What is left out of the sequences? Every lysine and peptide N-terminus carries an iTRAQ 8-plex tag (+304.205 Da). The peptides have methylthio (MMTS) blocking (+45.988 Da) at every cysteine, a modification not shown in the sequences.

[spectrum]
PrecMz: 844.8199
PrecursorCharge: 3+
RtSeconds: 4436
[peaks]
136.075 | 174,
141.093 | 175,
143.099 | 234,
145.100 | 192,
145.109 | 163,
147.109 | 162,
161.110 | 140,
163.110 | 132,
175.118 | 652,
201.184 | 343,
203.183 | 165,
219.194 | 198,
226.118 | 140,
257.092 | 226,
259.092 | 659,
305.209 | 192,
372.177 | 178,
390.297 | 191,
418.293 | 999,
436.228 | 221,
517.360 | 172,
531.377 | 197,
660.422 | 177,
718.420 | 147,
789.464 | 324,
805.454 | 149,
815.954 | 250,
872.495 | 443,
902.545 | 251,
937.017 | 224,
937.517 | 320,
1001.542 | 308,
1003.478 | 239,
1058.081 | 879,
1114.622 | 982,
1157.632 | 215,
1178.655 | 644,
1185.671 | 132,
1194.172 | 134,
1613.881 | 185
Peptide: IIEELPQARPYLSPSLFVR
Estimated confidence: almost certain
Modified residues: only the fixed ones; Elemental formula: C111[13C]7H190N29[15N]O31; Calculated mass: 2531.4418 Da; Error: -1.6 ppm; Matched intensity: 65%; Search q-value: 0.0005; Observed mass: 2531.438 Da; Residues the ladder does not order: P6-R9, P10-L12, P14-V18
Explained peaks: 418.293 b1, 1058.081 y18^2+, 259.092 EE internal, 175.118 y1, 1178.655 y10, 872.495 y15^2+, 789.464 b4, 937.517 y16^2+ M+1, 1001.542 y17^2+, 902.545 b5, 815.954 y14^2+, 937.017 y16^2+, 531.377 b2, 305.209 whole tag, 390.297 a1, 1613.881 y14-NH3, 372.177 IEE internal, 660.422 b3, 136.075 immonium Y, 805.454 y7, 718.420 y6, 226.118 PQ internal

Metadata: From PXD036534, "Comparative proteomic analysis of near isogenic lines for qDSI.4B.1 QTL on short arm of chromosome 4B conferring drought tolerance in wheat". The sample derives from Triticum aestivum. Sample conditions: strain: near-isogenic line pair qDSI.4B.1-8; material: flag leaf; time: 7 days after anthesis; fraction: 8. Proteins were proteolysed with trypsin. The measurements were made on Q Exactive HF.